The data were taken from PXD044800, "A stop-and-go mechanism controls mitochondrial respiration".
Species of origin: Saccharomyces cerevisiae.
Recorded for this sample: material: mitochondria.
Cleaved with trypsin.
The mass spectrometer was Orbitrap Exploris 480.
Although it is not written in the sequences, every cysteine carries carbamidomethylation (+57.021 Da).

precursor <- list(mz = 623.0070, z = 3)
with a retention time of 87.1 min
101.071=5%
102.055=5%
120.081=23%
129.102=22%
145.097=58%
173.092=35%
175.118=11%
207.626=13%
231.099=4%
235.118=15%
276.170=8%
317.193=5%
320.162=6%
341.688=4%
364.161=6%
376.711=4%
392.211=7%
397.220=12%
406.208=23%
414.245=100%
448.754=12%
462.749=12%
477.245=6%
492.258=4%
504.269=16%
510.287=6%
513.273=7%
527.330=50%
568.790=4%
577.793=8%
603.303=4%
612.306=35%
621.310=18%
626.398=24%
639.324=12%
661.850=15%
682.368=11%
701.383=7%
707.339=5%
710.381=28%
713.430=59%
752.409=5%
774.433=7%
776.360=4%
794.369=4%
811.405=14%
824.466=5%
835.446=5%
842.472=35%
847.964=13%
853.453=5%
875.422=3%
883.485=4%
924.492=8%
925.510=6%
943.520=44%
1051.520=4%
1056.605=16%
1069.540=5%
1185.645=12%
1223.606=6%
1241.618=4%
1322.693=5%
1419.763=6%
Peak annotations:
* 175.118 = y1
* 317.193 = y3
* 414.245 = y4
* 207.626 = y4++
* 527.330 = y5
* 626.398 = y6
* 713.430 = y7
* 842.472 = y8
* 943.520 = y9
* 1056.605 = y10
* 1185.645 = y11
* 1322.693 = y12
* 661.850 = y12++
* 1419.763 = y13
* 710.381 = y13++
* 774.433 = y14++
* 847.964 = y15++
* 883.485 = y16++
* 173.092 = b2
* 320.162 = b3
* 682.368 = b6
* 341.688 = b6++
* 811.405 = b7
* 406.208 = b7++
* 924.492 = b8
* 462.749 = b8++
* 513.273 = b9++
* 577.793 = b10++
* 1241.618 = b11
* 621.310 = b11++
* 397.220 = y4-NH3
* 824.466 = y8-H2O
* 925.510 = y9-H2O
* 701.383 = y13-H2O++
* 504.269 = b9-H2O++
* 568.790 = b10-H2O++
* 1223.606 = b11-H2O
* 612.306 = b11-H2O++
* 145.097 = a2
* 231.099 = internal TE
* 235.118 = internal PH
* 276.170 = internal FK
* 364.161 = internal PHE
* 477.245 = internal PHEL
* 492.258 = internal KPHE
* 707.339 = internal PHELTE
* 102.055 = immonium E
* 120.081 = immonium F
Possible identities:
1. TAFKPHELTESVLPAAR	near certain, 99%
Chemical formula: C84H135N23O25 | Calculated monoisotopic mass: 1865.9999 Da | Error: -0.4 ppm | Explained intensity: 88% | Bond coverage: 15 of 16 | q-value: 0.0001 | Protein match: Cytochrome b-c1 complex subunit 2, mitochondrial (QCR2, P07257) | Residues: 112-128 | Protein's organism: Saccharomyces cerevisiae | Measured neutral mass: 1865.999 Da